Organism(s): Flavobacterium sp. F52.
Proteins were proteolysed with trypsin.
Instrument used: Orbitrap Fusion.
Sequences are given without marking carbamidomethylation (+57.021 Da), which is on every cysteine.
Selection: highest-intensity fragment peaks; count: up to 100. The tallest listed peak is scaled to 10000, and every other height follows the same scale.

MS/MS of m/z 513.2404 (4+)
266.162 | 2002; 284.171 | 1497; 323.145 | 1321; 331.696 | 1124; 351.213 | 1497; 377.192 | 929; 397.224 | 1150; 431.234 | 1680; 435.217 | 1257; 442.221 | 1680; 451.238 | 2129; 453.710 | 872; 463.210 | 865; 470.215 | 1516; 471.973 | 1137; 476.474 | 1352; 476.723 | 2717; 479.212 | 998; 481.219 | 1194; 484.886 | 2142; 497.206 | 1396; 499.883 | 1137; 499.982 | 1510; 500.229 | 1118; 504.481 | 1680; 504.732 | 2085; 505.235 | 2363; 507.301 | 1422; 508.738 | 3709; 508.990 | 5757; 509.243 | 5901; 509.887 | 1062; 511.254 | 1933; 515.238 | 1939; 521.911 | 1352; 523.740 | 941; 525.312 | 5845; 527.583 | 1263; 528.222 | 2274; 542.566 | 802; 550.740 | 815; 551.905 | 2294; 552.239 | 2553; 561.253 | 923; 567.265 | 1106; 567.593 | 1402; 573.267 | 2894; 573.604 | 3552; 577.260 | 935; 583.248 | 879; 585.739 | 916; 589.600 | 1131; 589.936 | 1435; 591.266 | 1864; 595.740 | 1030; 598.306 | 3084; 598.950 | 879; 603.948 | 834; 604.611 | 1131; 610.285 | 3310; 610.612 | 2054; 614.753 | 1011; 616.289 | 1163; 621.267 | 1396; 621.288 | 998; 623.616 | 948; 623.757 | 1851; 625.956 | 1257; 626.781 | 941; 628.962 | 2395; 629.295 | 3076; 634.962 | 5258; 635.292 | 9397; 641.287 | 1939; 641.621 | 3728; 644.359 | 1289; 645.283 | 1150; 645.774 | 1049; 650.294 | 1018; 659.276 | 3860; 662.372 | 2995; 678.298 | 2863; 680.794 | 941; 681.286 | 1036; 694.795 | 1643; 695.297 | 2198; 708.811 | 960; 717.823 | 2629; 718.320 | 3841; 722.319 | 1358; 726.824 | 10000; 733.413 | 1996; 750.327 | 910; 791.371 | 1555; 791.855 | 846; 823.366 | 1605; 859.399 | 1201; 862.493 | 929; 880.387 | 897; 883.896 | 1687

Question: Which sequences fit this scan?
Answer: FGQHKPSSCCGAAHGALHK, probability 99%

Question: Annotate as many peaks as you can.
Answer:
266.162 y2-H2O
284.171 y2
323.145 int(GQH)
331.696 y6 2+
431.234 y9 2+
435.217 b8 2+
442.221 a4
451.238 int(GQHK)
470.215 b4
476.474 y18 4+
476.723 y18 4+ 13C
484.886 y14 3+
508.738 precursor-H2O 4+
508.990 precursor-NH3 4+
509.243 precursor-NH3 4+ 13C
511.254 y10 2+
515.238 b9 2+
525.312 y5
527.583 y15 3+
528.222 b15 3+
551.905 b16 3+
552.239 b16 3+ 13C
573.267 y16 3+
573.604 y16 3+ 13C
589.600 b17 3+
589.936 b17 3+ 13C
591.266 y11 2+
598.306 b5
614.753 b11-H2O 2+
623.757 b11 2+
634.962 y18 3+
635.292 b18 3+
659.276 b12 2+
662.372 y6
678.298 y13 2+
694.795 b13 2+
695.297 b13 2+ 13C
717.823 y14-H2O 2+
718.320 y14-NH3 2+
726.824 y14 2+
733.413 y7
859.399 y16 2+
883.896 b17 2+